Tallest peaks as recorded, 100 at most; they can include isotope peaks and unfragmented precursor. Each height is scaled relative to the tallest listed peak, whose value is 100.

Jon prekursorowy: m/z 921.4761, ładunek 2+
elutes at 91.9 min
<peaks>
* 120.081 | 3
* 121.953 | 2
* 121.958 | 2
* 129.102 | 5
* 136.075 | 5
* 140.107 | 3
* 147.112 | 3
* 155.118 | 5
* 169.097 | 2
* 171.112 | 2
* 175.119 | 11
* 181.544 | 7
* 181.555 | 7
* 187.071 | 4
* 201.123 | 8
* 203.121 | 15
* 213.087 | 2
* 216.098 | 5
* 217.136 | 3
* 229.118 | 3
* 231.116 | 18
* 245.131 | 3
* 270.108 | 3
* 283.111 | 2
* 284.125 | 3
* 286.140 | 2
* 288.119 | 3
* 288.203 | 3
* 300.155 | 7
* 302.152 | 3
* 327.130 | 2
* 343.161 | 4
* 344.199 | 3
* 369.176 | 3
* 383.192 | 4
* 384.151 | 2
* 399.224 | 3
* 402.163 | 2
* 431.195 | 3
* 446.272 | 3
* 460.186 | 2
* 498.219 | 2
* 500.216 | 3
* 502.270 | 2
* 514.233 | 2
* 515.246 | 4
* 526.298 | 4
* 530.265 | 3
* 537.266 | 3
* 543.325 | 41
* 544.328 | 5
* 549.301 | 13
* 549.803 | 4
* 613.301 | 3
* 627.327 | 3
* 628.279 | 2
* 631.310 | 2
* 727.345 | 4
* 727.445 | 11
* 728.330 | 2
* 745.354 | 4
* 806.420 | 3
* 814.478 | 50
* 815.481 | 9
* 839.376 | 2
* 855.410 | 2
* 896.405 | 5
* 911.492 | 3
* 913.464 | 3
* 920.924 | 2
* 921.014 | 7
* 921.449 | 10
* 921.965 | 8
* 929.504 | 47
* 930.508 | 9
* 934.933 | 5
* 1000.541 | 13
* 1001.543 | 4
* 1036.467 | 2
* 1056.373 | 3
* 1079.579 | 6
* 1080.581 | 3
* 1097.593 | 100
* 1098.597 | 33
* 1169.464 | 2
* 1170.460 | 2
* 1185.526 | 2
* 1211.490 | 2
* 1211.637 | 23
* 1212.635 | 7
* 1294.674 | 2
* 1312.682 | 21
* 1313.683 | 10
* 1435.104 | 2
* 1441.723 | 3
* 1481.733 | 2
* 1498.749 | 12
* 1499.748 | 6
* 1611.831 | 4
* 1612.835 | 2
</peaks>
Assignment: VMLGETNPADSK(prop)PGTIR
Probability correct: 0.90
Close rivals: -
Molecular formula: C78H132N22O27S | Mass error: +1.3 ppm | Cleavages seen: 15 of 16 | Observed mass: 1840.938 Da | Residues whose order the peaks leave open: V1-M2
Fragment annotation: y_10 1097.593, y_7 814.478, y_8 929.504, y_5 543.325, y_10+i 1098.597, y_11 1211.637, y_12 1312.682, b_2 231.116, a_2 203.121, y_10²⁺ 549.301, y_9 1000.541, y_14 1498.749, y_1 175.119, y_6 727.445, y_12+i 1313.683, y_8+i 930.508, y_7+i 815.481, int LGE 300.155, y_11+i 1212.635, y_10-H2O 1079.579, y_14+i 1499.748, y_5+i 544.328, int TN 216.098, y_10²⁺+i 549.803, b_7 745.354, y_5-NH3 526.298, b_14²⁺ 727.345, int GE 187.071, y_9+i 1001.543, y_15 1611.831, y_10-H2O+i 1080.581, int GET 288.119, int MLGE 431.195, y_13 1441.723, int PAD 284.125, y_15²⁺ 806.420, int ML-CO 217.136, y_8-H2O 911.492, y_4 446.272, y_2 288.203, int GET-H2O 270.108, int ML 245.131, b_3 344.199, b_6-H2O 613.301, b_5 530.265, int MLG 302.152, int GETN 402.163, b_6 631.310, int LG 171.112, int PA 169.097, a_5 502.270, y_12-H2O 1294.674, b_7-NH3 728.330, y_15+i 1612.835, y_14-NH3 1481.733

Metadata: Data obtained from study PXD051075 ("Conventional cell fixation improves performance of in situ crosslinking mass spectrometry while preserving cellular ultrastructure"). Species listed for the study: Escherichia coli and Homo sapiens. Sample details: strain: A549; material: cells; treatment: no fixation; dose: 1 mM labeling reagent; time: 30 min labeling; medium: Ham's F-12K with 10% FBS. Digestion was done with trypsin. These are HCD spectra acquired on Orbitrap Eclipse.